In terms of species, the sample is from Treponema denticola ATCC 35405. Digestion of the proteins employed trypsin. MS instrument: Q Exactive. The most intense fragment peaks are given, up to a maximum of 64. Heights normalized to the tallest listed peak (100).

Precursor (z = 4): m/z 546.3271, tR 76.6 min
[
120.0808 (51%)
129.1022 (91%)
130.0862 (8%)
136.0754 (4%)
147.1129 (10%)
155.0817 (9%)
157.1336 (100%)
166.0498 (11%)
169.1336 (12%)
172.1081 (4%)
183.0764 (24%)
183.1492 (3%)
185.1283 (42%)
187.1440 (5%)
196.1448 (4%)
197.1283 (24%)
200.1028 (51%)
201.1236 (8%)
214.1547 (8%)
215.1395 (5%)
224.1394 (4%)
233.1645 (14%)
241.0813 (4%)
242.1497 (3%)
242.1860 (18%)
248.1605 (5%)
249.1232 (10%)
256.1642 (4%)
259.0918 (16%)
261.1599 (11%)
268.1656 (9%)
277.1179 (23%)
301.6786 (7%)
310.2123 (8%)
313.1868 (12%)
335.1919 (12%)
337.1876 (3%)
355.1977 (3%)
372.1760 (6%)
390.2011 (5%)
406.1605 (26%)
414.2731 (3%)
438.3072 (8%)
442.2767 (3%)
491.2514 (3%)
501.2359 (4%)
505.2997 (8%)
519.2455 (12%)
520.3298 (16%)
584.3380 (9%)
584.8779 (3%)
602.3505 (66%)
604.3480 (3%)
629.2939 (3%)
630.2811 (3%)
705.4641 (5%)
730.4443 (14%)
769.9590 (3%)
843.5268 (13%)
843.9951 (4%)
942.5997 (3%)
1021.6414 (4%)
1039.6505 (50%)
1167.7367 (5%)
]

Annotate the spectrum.
120.08: immonium F
129.10: y1-H2O+
130.09: y1-NH3+
147.11: y1+
155.08: PG internal
157.13: a2+
169.13: PV-CO internal
172.11: AQ-CO internal
185.13: b2+
197.13: PV internal
200.10: AQ internal
201.12: IS internal
214.15: QL-CO internal
233.16: LF-CO internal
241.08: EE-H2O internal
242.15: QL internal
242.19: LK internal
248.16: y2+
249.12: FE-CO internal
256.16: b3+
259.09: EE internal
261.16: LF internal
268.17: PGI internal
277.12: FE internal
301.68: y6++
310.21: PVI internal
313.19: LAQ internal
335.19: y3+
355.20: PGIS internal
372.18: EEL internal
390.20: LFE internal
406.16: FEE internal
438.31: LKPV internal
505.30: y5+
519.25: LFEE internal
520.33: y10++
584.34: y6-H2O+
602.35: y6+
730.44: y7+
769.96: y14++
843.53: y8+
942.60: y9+
1021.64: y10-H2O+
1039.65: y10+
1167.74: y11+

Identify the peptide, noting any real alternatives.
ALAQLFEELKPVIKPGISTK
Confidence: very strong

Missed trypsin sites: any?
None present.